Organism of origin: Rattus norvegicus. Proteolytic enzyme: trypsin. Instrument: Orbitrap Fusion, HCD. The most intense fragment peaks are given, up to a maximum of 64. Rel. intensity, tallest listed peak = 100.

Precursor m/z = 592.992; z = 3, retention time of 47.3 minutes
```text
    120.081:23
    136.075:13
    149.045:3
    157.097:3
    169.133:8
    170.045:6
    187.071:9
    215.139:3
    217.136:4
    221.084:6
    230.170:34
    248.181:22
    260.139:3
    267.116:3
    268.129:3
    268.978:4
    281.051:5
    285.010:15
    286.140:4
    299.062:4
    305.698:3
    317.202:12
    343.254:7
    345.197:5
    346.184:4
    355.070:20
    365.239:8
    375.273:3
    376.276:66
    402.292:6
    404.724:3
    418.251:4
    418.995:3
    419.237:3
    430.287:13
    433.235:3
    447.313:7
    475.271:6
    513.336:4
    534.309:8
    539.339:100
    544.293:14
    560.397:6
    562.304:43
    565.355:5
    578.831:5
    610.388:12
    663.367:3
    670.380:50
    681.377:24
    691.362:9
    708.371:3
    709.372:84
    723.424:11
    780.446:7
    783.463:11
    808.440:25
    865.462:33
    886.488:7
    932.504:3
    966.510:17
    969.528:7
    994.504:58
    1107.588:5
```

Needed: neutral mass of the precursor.
In daltons, 1775.954, from (m/z − 1.00728) × 3.

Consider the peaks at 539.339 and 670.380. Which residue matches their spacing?
With a residue mass of 131.040, methionine (M) matches the gap of 131.041.

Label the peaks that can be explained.
y1+ +K(tmt) 376.276; y2+ +Y 539.339; y3+ +M 670.380; y4+ +L 783.463; y6+ +GE 969.528; b1+ +(tmt)-S 317.202; b2+ +T 418.251; b3+ +G 475.271; b4+ +S 562.304; b5+ +F 709.372; b6+ +V 808.440; b7+ +G 865.462; b8+ +E 994.504; b9+ +L 1107.588; b4-H2O+ 544.293; b5-H2O+ 691.362; a4+ 534.309; a5+ 681.377; a6+ 780.446; a8+ 966.510; VG internal 157.097; GE internal 187.071; VGE-H2O internal 268.129; VGE internal 286.140; imm(F) 120.081; imm(Y) 136.075; tag ion 230.170

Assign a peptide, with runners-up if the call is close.
(tmt)-STGSFVGELMYK(tmt)
Confidence in the match: almost certain, 99%

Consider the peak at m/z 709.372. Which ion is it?
m/z 709.372 = b5+; the first 5 residues (STGSF), charge 1+.